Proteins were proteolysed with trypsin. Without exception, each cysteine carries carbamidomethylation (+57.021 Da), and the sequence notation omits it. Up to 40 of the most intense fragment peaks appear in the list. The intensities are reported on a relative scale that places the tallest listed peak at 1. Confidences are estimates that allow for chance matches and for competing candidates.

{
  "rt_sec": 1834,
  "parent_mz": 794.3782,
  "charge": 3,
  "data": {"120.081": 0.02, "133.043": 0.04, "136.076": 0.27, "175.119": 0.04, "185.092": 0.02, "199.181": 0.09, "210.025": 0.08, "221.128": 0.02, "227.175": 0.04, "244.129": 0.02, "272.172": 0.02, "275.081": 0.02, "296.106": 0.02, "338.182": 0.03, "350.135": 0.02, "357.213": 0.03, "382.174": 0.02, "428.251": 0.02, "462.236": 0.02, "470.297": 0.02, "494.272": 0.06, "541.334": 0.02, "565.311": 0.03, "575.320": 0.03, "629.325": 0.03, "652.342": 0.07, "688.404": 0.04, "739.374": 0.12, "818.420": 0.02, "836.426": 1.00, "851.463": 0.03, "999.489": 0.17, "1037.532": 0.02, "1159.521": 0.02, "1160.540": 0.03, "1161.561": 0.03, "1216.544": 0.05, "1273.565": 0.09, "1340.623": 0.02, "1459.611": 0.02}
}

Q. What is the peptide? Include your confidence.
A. IISGVAFYADAGGCYPSSAGVYR (99%)

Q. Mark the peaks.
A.
m/z 120.081: imm F
m/z 133.043: imm C(cam)
m/z 136.076: imm Y
m/z 175.119: y1
m/z 185.092: int. PS
m/z 199.181: a2
m/z 227.175: b2
m/z 244.129: int. SGV
m/z 275.081: int. GGC
m/z 338.182: y2
m/z 350.135: int. YAD
m/z 357.213: int. ISGV
m/z 382.174: int. AFY
m/z 470.297: b5
m/z 494.272: y4
m/z 541.334: b6
m/z 565.311: y5
m/z 652.342: y6
m/z 688.404: b7
m/z 739.374: y7
m/z 818.420: y8-H2O
m/z 836.426: y8
m/z 851.463: b8
m/z 999.489: y9
m/z 1037.532: b10
m/z 1159.521: y10
m/z 1216.544: y11
m/z 1273.565: y12

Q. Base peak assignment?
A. At m/z 836.426 the ion is y8, which denotes the last 8 residues (PSSAGVYR), charge 1+.

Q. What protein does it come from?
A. Uncharacterized protein (ACA1_074730, L8HHH3), residues 56 to 78.